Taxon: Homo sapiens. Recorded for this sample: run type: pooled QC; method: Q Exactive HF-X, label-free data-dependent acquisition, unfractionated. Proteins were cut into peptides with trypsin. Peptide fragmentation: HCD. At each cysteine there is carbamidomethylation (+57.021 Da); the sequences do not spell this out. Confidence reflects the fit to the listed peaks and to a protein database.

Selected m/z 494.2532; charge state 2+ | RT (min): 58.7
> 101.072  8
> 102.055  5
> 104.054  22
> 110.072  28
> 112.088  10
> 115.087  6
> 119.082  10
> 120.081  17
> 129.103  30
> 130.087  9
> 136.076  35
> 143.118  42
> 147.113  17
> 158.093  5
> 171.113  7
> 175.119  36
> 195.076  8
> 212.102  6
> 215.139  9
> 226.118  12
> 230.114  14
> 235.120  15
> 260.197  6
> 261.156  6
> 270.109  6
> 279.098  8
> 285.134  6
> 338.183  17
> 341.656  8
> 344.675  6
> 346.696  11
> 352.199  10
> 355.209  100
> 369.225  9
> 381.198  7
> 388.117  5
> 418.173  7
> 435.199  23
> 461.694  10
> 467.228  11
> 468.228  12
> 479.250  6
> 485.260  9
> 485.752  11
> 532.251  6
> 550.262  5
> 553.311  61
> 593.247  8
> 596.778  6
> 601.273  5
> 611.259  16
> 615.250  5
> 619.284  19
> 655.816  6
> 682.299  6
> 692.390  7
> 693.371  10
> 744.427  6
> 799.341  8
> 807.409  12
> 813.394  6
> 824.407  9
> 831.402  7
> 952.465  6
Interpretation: YDRPSPPR
ID confidence: firm, 98%
Close rivals: nothing close
PTMs: none
Theoretical neutral mass: 986.4934 Da
Intensity explained: 43%
Bond coverage: 5 of 7
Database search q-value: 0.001
Source protein: Titin (TTN, Q8WZ42)
Organism: Homo sapiens
Measured neutral mass: 986.492 Da
Ion assignments: imm. R-NH3 at 112.088; imm. Y at 136.076; y1-NH3 at 158.093; y1 at 175.119; b2 at 279.098; y6-NH3²⁺ at 346.696; y3-NH3 at 352.199; y6²⁺ at 355.209; y3 at 369.225; b3-NH3 at 418.173; b3 at 435.199; b4 at 532.251; y5 at 553.311; b5-H2O at 601.273; b5 at 619.284; y6-NH3 at 692.390; y7-NH3 at 807.409; b7 at 813.394